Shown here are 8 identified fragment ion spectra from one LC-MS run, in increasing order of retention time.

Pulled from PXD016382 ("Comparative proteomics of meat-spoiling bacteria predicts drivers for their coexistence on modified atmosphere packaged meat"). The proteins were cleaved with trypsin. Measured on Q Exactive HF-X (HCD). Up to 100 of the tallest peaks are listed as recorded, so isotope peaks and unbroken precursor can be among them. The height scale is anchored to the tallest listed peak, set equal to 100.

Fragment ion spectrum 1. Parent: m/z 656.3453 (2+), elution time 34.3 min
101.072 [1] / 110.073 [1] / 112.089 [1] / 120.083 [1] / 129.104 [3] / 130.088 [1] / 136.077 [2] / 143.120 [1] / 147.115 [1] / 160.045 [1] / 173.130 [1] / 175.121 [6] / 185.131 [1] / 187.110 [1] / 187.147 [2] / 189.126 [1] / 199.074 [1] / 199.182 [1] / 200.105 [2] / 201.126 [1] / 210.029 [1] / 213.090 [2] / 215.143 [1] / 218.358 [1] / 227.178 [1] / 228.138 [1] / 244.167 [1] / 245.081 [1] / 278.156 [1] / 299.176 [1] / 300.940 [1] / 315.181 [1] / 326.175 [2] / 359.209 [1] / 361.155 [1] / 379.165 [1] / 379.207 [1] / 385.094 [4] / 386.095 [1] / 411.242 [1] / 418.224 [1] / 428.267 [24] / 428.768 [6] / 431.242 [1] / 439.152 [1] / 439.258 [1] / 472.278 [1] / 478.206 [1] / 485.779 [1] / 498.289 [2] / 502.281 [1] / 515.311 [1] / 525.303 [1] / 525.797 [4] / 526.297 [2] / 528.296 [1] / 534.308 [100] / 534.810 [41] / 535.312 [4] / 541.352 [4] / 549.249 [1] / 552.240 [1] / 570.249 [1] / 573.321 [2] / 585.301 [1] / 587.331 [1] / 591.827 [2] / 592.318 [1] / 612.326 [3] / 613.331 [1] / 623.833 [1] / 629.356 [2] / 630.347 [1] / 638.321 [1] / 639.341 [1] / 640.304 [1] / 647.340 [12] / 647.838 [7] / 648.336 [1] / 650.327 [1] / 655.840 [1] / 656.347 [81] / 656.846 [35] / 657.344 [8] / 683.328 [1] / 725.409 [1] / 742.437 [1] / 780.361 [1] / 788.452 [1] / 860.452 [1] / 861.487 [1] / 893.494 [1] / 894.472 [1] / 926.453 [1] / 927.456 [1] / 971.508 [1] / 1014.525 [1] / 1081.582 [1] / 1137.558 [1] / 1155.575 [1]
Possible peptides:
1. EDPDLINPSRR: firm
Cleavages seen: 8 of 10
Explained peaks: [(534.308, "y9++"), (656.347, "prec++"), (534.810, "y9++ M+1"), (656.846, "prec++ M+1"), (428.267, "y7++"), (647.340, "prec-H2O++"), (657.344, "prec++ M+2"), (647.838, "prec-H2O++ M+1"), (428.768, "y7++ M+1"), (175.121, "y1+"), (525.797, "y9-NH3++"), (535.312, "y9++ M+2"), (612.326, "y5-NH3+"), (591.827, "y10++"), (498.289, "y4-NH3+"), (526.297, "y9-NH3++ M+1"), (213.090, "DP internal"), (326.175, "PDL internal"), (629.356, "y5+"), (515.311, "y4+"), (725.409, "y6-NH3+"), (648.336, "prec-H2O++ M+2"), (525.303, "y9-H2O++"), (570.249, "b5+"), (245.081, "b2+"), (112.089, "imm R-NH3"), (742.437, "y6+"), (439.152, "b4-H2O+"), (227.178, "LI internal"), (199.182, "LI-CO internal"), (683.328, "b6+"), (613.331, "y5-NH3+ M+1"), (485.779, "y8++"), (439.258, "PDLI internal"), (315.181, "y5++"), (552.240, "b5-H2O+"), (228.138, "IN internal")]

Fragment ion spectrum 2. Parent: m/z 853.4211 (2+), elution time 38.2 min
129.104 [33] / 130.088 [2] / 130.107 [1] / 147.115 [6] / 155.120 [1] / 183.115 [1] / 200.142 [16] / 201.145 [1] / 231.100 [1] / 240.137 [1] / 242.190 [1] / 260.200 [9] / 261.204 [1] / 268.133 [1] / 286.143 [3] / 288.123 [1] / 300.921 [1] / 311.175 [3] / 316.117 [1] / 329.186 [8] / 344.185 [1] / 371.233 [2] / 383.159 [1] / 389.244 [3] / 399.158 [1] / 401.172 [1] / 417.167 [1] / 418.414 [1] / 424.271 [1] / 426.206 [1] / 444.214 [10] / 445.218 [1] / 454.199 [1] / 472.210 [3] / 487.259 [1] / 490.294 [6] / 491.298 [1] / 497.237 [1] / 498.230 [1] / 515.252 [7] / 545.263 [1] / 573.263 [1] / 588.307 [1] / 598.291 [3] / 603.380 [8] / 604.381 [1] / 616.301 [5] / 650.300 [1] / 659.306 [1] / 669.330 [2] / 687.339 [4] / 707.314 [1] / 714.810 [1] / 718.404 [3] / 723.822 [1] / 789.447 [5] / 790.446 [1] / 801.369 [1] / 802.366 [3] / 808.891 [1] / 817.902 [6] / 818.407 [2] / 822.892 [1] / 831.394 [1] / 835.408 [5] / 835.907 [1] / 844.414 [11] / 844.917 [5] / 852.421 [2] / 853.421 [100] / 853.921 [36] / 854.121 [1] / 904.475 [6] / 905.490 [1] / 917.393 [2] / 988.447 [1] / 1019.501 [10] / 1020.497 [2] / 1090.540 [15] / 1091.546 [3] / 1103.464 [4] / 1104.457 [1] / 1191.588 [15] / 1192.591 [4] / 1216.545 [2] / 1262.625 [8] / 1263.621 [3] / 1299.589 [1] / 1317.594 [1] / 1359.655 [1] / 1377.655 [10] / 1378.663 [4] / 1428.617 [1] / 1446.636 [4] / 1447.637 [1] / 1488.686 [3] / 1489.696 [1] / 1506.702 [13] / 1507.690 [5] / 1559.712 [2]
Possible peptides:
1. AKEDATADDADLTELK: firm
Cleavages seen: 15 of 15
Explained peaks: [(853.421, "prec++"), (853.921, "prec++ M+1"), (129.104, "y1-H2O+"), (200.142, "b2+"), (1191.588, "y11+"), (1090.540, "y10+"), (1506.702, "y14+"), (844.414, "prec-H2O++"), (1019.501, "y9+"), (1377.655, "y13+"), (444.214, "b4+"), (260.200, "y2+"), (1262.625, "y12+"), (329.186, "b3+"), (603.380, "y5+"), (515.252, "b5+"), (904.475, "y8+"), (817.902, "y15++"), (147.115, "y1+"), (490.294, "y4+"), (844.917, "prec-H2O++ M+1"), (789.447, "y7+"), (616.301, "b6+"), (1192.591, "y11+ M+1"), (1446.636, "b14+"), (1103.464, "b11+"), (1378.663, "y13+ M+1"), (687.339, "b7+"), (802.366, "b8+"), (311.175, "b3-H2O+"), (598.291, "b6-H2O+"), (1091.546, "y10+ M+1"), (1488.686, "y14-H2O+"), (1263.621, "y12+ M+1"), (389.244, "y3+"), (718.404, "y6+"), (917.393, "b9+"), (130.088, "y1-NH3+"), (818.407, "y15++ M+1"), (1020.497, "y9+ M+1"), (371.233, "y3-H2O+"), (669.330, "b7-H2O+"), (1216.545, "b12+"), (1559.712, "b15+"), (183.115, "b2-NH3+"), (1317.594, "b13+"), (426.206, "b4-H2O+"), (1428.617, "b14-H2O+"), (487.259, "a5+"), (316.117, "EDA internal"), (790.446, "y7+ M+1"), (1447.637, "b14+ M+1"), (242.190, "y2-H2O+"), (650.300, "b13-H2O++"), (1489.696, "y14-H2O+ M+1"), (588.307, "a6+"), (604.381, "y5+ M+1"), (417.167, "EDAT internal"), (1299.589, "b13-H2O+"), (808.891, "y15-H2O++"), (288.123, "DAT internal"), (261.204, "y2+ M+1"), (231.100, "TE internal"), (130.107, "y1-H2O+ M+1"), (723.822, "b14++"), (201.145, "b2+ M+1"), (498.230, "b5-NH3+"), (445.218, "b4+ M+1"), (344.185, "LTE internal"), (491.298, "y4+ M+1"), (659.306, "b13++"), (497.237, "b5-H2O+"), (1359.655, "y13-H2O+")]

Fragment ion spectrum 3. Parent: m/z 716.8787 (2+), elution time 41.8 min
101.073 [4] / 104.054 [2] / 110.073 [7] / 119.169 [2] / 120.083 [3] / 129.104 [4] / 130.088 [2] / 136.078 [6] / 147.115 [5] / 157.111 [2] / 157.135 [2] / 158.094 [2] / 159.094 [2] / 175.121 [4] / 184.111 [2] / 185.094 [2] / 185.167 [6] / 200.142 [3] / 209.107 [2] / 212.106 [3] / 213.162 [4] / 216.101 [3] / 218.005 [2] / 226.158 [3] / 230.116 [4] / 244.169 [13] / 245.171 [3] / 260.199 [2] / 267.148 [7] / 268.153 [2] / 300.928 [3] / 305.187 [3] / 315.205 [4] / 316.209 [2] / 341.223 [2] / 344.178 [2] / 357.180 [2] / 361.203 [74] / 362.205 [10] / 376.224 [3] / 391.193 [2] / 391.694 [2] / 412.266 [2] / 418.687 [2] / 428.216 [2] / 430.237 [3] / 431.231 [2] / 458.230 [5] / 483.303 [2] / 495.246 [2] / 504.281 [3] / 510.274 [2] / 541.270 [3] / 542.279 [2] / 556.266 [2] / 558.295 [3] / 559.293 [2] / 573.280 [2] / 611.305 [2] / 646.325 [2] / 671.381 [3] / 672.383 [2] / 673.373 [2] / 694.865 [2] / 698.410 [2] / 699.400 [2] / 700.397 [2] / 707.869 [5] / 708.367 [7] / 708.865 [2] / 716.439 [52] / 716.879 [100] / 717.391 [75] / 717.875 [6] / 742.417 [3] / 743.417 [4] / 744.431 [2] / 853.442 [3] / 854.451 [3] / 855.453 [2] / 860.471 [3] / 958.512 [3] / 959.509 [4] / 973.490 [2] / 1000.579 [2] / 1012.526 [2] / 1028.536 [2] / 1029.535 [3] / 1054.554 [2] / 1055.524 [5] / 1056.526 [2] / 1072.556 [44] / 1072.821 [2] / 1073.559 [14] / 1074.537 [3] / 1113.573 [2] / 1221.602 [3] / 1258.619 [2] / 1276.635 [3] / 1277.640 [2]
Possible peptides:
1. RPQLTYTPDWR: good
Cleavages seen: 4 of 10
Explained peaks: [(716.879, "prec++"), (361.203, "y2+"), (1072.556, "b9+"), (1073.559, "b9+ M+1"), (362.205, "y2+ M+1"), (708.367, "prec-NH3++"), (136.078, "imm Y"), (1055.524, "b9-NH3+"), (707.869, "prec-H2O++"), (101.073, "imm Q"), (175.121, "y1+"), (1276.635, "y10+"), (860.471, "b7+"), (344.178, "y2-NH3+"), (708.865, "prec-NH3++ M+1"), (556.266, "y4-NH3+"), (1258.619, "b10+"), (1277.640, "y10+ M+1"), (159.094, "imm W"), (1056.526, "b9-NH3+ M+1"), (157.111, "y1-H2O+"), (1054.554, "b9-H2O+"), (158.094, "y1-NH3+"), (573.280, "y4+")]

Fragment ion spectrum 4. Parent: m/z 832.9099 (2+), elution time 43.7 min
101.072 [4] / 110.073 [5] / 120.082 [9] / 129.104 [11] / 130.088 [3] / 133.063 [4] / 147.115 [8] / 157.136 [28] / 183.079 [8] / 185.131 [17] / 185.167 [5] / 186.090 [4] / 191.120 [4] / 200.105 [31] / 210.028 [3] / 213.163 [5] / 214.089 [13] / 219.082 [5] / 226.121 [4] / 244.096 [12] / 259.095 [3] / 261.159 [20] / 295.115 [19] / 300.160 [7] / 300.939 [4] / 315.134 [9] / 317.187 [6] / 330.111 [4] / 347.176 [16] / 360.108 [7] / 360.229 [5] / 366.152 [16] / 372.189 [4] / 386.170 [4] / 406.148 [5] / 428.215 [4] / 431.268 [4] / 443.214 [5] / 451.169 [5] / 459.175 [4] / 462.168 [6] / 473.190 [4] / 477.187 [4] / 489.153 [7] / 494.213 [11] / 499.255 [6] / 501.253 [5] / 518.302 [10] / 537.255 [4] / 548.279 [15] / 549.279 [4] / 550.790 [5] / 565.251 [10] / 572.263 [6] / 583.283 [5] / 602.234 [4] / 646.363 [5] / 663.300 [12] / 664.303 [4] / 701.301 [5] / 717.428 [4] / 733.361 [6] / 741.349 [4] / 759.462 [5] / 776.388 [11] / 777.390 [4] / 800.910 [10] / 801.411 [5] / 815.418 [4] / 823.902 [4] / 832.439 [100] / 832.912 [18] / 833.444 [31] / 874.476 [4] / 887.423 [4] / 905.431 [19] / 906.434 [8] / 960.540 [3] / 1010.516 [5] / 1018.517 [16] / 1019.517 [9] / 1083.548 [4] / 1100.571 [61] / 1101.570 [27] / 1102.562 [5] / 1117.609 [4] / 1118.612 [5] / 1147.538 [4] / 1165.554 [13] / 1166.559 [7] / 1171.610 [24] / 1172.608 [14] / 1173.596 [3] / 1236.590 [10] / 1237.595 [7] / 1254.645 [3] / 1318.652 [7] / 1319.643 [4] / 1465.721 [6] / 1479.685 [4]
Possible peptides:
1. AQFM(ox)APEDIQSAVNK: firm
Cleavages seen: 11 of 14
Explained peaks: [(1100.571, "y10+"), (200.105, "b2+"), (1101.570, "y10+ M+1"), (1171.610, "y11+"), (261.159, "y2+"), (832.912, "prec++"), (347.176, "b3+"), (366.152, "FM(ox)A internal"), (1172.608, "y11+ M+1"), (129.104, "y1-H2O+"), (494.213, "b4+"), (565.251, "b5+"), (518.302, "y5+"), (800.910, "prec-CH4SO++"), (120.082, "imm F"), (147.115, "y1+"), (183.079, "b2-NH3+"), (1318.652, "y12+"), (733.361, "y13++"), (1465.721, "y13+"), (550.790, "y10++"), (360.229, "y3+"), (501.253, "b5-CH4SO+"), (801.411, "prec-CH4SO++ M+1"), (646.363, "y6+"), (583.283, "PEDIQ internal"), (477.187, "b4-NH3+"), (431.268, "y4+"), (537.255, "a5+"), (101.072, "imm Q"), (823.902, "prec-H2O++"), (874.476, "y8+"), (1319.643, "y12+ M+1"), (1083.548, "y10-NH3+"), (1254.645, "y12-CH4SO+"), (130.088, "y1-NH3+")]

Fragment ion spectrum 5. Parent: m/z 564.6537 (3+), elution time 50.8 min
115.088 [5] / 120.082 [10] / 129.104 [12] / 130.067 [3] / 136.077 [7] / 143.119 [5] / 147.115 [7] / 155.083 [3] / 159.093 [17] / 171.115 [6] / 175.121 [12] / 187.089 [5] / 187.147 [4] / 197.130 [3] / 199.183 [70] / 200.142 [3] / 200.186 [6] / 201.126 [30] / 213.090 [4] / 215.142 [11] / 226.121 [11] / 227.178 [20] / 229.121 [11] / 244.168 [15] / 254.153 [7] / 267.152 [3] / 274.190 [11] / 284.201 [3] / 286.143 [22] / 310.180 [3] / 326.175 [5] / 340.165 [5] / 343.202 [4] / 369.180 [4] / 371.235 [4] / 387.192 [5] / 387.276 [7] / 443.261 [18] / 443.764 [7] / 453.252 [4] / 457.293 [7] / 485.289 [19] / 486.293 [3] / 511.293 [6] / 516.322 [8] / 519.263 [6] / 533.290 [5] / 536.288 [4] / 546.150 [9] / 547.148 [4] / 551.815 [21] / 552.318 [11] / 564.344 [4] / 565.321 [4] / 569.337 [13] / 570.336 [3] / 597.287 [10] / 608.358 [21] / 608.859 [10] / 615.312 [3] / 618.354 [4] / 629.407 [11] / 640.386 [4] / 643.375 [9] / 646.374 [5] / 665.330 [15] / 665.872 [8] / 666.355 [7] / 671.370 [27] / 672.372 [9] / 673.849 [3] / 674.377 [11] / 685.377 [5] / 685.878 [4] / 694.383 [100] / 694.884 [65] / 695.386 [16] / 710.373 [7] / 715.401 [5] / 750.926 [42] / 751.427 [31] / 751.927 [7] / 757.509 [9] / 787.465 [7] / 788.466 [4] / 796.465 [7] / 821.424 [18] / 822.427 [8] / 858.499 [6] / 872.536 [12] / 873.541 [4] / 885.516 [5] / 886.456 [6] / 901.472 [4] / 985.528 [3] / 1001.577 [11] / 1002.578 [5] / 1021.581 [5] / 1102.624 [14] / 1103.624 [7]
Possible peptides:
1. RQSIWPQNLPDIPK: good
Cleavages seen: 6 of 13
Explained peaks: [(671.370, "b5+"), (485.289, "b4+"), (159.093, "imm W"), (244.168, "y2+"), (569.337, "y5+"), (129.104, "y1-H2O+"), (643.375, "a5+"), (672.372, "b5+ M+1"), (796.465, "y7+"), (147.115, "y1+"), (457.293, "a4+"), (511.293, "y9++"), (1021.581, "y9+"), (486.293, "b4+ M+1"), (570.336, "y5+ M+1")]
Another precursor seems to contribute: KAGDFPVGNVIFM(ox)QR, charge 3, m/z 565.63; its peaks: y1+ 175.121, b2+ 200.142, b5+ 519.263, y4+ 597.287, y5+ 710.373, b9+ 886.456, b10+ 985.528

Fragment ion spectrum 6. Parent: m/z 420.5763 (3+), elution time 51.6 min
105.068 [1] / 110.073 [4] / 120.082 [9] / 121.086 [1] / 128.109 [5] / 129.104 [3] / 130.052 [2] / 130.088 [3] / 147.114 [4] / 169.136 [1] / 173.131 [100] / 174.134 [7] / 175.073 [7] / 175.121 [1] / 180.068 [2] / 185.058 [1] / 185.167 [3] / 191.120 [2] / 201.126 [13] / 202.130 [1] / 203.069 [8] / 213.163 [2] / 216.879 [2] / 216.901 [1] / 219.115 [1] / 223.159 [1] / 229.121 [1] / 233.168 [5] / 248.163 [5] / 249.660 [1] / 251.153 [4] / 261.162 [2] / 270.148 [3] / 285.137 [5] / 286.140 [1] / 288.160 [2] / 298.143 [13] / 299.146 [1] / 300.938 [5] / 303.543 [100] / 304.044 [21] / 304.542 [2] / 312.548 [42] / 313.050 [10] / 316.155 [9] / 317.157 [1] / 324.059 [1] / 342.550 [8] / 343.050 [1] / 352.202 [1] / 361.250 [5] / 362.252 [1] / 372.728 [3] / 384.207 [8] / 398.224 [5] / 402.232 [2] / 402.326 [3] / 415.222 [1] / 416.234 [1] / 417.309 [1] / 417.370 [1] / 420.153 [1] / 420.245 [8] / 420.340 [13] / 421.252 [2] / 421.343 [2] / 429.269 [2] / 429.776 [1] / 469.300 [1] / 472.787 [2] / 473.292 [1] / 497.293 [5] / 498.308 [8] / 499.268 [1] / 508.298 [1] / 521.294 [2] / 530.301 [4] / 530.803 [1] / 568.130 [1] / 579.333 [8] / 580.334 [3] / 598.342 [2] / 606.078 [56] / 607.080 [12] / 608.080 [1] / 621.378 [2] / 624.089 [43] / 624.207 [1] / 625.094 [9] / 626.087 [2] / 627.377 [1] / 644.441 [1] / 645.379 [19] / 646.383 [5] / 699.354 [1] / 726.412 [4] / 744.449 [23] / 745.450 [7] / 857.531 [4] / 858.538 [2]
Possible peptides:
1. SIDSIVFHITK: firm
Cleavages seen: 9 of 10
Explained peaks: [(173.131, "a2+"), (744.449, "y6+"), (645.379, "y5+"), (201.126, "b2+"), (298.143, "b3-H2O+"), (120.082, "imm F"), (316.155, "b3+"), (384.207, "VFH internal"), (498.308, "y4+"), (745.450, "y6+ M+1"), (174.134, "a2+ M+1"), (361.250, "y3+"), (646.383, "y5+ M+1"), (497.293, "IVFH internal"), (248.163, "y2+"), (398.224, "FHI internal"), (147.114, "y1+"), (530.301, "y9++"), (110.073, "imm H"), (857.531, "y7+"), (130.088, "y1-NH3+"), (129.104, "y1-H2O+"), (372.728, "y6++"), (858.538, "y7+ M+1"), (472.787, "y8++"), (288.160, "a3+"), (429.269, "y7++"), (521.294, "y9-H2O++"), (415.222, "DSIV internal"), (249.660, "y4++"), (121.086, "imm F M+1"), (473.292, "y8++ M+1"), (362.252, "y3+ M+1"), (530.803, "y9++ M+1"), (299.146, "b3-H2O+ M+1"), (352.202, "HIT internal"), (202.130, "b2+ M+1"), (627.377, "y5-H2O+"), (317.157, "b3+ M+1")]

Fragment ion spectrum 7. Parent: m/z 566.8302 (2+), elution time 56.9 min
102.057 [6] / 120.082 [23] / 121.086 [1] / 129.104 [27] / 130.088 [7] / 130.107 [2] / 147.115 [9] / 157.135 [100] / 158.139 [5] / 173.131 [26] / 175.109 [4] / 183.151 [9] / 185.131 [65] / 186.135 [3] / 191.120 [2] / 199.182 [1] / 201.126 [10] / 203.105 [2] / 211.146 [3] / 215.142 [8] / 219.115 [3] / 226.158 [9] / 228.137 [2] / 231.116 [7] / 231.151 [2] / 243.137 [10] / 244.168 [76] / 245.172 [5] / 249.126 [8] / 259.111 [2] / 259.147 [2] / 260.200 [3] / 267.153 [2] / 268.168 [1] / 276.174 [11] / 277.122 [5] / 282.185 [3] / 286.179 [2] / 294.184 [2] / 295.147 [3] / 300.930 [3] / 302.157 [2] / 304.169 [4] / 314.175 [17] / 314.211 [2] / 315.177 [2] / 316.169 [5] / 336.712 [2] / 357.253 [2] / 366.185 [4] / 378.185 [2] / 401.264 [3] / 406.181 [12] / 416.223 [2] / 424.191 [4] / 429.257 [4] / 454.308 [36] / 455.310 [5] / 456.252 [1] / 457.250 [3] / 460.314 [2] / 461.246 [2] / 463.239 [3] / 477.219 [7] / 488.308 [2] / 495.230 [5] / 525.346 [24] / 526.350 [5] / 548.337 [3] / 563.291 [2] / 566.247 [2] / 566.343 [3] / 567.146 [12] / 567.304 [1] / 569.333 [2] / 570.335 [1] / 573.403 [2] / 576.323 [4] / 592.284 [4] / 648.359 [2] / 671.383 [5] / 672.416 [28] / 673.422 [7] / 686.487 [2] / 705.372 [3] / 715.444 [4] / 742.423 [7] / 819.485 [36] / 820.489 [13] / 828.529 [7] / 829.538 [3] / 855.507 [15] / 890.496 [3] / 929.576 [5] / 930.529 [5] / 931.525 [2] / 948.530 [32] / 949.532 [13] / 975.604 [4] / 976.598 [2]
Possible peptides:
1. ALEFFAPIPK: firm
Cleavages seen: 8 of 9
Explained peaks: [(157.135, "a2+"), (244.168, "y2+"), (185.131, "b2+"), (454.308, "y4+"), (819.485, "y7+"), (948.530, "y8+"), (672.416, "y6+"), (129.104, "y1-H2O+"), (525.346, "y5+"), (120.082, "imm F"), (314.175, "b3+"), (949.532, "y8+ M+1"), (820.489, "y7+ M+1"), (406.181, "EFF-H2O internal"), (243.137, "LE internal"), (183.151, "PI-CO internal"), (226.158, "y2-H2O+"), (147.115, "y1+"), (249.126, "EF-CO internal"), (215.142, "LE-CO internal"), (130.088, "y1-NH3+"), (673.422, "y6+ M+1"), (102.057, "imm E"), (495.230, "EFFA internal"), (455.310, "y4+ M+1"), (158.139, "a2+ M+1"), (245.172, "y2+ M+1"), (316.169, "FAP internal"), (277.122, "EF internal"), (526.350, "y5+ M+1"), (366.185, "FFA internal"), (424.191, "EFF internal"), (429.257, "FAPI internal"), (211.146, "PI internal"), (282.185, "API internal"), (219.115, "FA internal"), (463.239, "FFAP internal"), (186.135, "b2+ M+1"), (295.147, "FF internal"), (461.246, "b4+"), (336.712, "y6++"), (286.179, "a3+"), (259.111, "EF-H2O internal"), (267.153, "FF-CO internal"), (191.120, "FA-CO internal"), (315.177, "b3+ M+1"), (357.253, "y3+"), (130.107, "y1-H2O+ M+1"), (121.086, "imm F M+1")]

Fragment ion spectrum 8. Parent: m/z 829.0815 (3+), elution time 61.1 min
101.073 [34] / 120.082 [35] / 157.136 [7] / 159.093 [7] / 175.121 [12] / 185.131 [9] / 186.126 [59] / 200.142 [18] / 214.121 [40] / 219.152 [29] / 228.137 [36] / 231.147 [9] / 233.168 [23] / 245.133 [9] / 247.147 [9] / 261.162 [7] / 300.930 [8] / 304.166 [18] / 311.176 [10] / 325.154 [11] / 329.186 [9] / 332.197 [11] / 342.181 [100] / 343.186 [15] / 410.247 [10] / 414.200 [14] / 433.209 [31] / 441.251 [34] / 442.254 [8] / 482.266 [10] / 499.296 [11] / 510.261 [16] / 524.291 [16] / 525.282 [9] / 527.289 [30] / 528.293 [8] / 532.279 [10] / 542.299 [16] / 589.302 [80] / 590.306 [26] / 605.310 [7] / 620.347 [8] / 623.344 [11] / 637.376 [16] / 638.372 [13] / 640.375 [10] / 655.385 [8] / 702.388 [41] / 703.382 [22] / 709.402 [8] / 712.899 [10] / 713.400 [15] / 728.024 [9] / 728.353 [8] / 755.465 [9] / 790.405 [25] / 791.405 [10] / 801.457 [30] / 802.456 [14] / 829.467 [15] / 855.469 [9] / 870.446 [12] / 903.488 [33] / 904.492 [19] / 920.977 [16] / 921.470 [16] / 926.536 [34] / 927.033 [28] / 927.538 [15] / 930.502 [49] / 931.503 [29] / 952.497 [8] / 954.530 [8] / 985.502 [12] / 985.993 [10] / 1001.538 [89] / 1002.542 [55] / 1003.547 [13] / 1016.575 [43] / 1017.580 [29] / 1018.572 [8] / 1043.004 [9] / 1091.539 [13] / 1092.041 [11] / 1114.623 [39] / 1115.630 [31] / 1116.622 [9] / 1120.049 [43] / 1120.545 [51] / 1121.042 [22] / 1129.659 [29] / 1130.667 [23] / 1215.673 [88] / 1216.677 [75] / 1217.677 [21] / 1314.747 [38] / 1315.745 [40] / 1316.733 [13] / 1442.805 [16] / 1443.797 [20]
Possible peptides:
1. VFGPDETMSNRLWSLFNTTNR: good
Cleavages seen: 9 of 20
Explained peaks: [(1120.545, "y19++ M+1"), (1120.049, "y19++"), (120.082, "imm F"), (219.152, "a2+"), (1121.042, "y19++ M+2"), (304.166, "b3+"), (921.470, "y15++ M+1"), (920.977, "y15++"), (1091.539, "y18++"), (175.121, "y1+"), (985.502, "y16++"), (870.446, "y14++"), (1092.041, "y18++ M+1"), (1043.004, "y17++"), (247.147, "b2+"), (728.024, "y18+++"), (728.353, "y18+++ M+1"), (952.497, "y8+"), (159.093, "imm W"), (605.310, "y5+")]
Another precursor seems to contribute: NVQVTLAEVLGVEER, charge 2, m/z 828.46; its peaks: b2+ 214.121, b3+ 342.181, y3+ 433.209, b4+ 441.251, y4+ 532.279, b5+ 542.299, y5+ 589.302, b6+ 655.385, y6+ 702.388, y7+ 801.457, b8+ 855.469, y8+ 930.502, y9+ 1001.538, y10+ 1114.623, y11+ 1215.673, y12+ 1314.747, y13+ 1442.805